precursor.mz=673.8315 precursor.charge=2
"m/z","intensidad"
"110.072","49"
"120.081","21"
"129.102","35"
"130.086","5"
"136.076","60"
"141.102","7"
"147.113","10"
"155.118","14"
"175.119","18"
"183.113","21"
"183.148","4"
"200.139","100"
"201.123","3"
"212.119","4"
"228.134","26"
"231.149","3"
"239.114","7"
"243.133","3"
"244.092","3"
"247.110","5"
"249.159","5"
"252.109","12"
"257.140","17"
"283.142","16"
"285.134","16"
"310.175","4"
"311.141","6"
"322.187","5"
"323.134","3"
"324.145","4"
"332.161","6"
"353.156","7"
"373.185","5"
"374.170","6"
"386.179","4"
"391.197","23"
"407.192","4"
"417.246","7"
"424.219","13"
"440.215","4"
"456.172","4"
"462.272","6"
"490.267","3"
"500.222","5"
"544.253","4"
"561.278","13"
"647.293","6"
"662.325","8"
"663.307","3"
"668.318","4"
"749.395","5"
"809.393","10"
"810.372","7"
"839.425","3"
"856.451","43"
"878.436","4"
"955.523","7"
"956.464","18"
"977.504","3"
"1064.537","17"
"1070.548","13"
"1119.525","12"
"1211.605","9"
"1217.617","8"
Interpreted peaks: 110.072 = H immonium; 120.081 = F immonium; 129.102 = y1-H2O; 130.086 = y1-NH3; 136.076 = Y immonium; 147.113 = y1; 200.139 = a2; 228.134 = b2; 239.114 = int TH; 252.109 = int HN; 283.142 = int YF-CO; 310.175 = y2; 311.141 = int YF; 353.156 = int THN; 373.185 = b3-H2O; 374.170 = b3-NH3; 386.179 = int FTH; 391.197 = b3; 407.192 = y3-NH3; 424.219 = y3; 500.222 = int FTHN; 544.253 = y4-NH3; 561.278 = y4; 662.325 = y5; 809.393 = y6; 956.464 = y7; 1119.525 = y8
Interpretation: NLYFFTHNYK
ID confidence: 0.99
Modified residues: none; Molecular formula: C66H87N15O16; Mass error: +2.2 ppm; Share of listed intensity explained: 62%; Bond coverage: 8 of 9

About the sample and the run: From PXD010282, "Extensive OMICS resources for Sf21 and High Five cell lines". Species listed for the study: Spodoptera frugiperda and Trichoplusia ni. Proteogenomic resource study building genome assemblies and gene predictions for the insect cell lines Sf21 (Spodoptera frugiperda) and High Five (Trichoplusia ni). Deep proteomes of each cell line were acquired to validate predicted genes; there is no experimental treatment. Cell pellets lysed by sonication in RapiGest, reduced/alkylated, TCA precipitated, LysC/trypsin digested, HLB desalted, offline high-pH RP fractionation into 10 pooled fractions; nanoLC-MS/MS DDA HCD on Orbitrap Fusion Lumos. Recorded for this sample: strain: Sf21; material: cells; extract: tryptic peptides, high pH reversed-phase prefractionated; method: MaxQuant Andromeda peak list, HCD FTMS. The proteins were cleaved with trypsin. Fragment m/z values are singly charged equivalents where a charge could be assigned, and as recorded otherwise.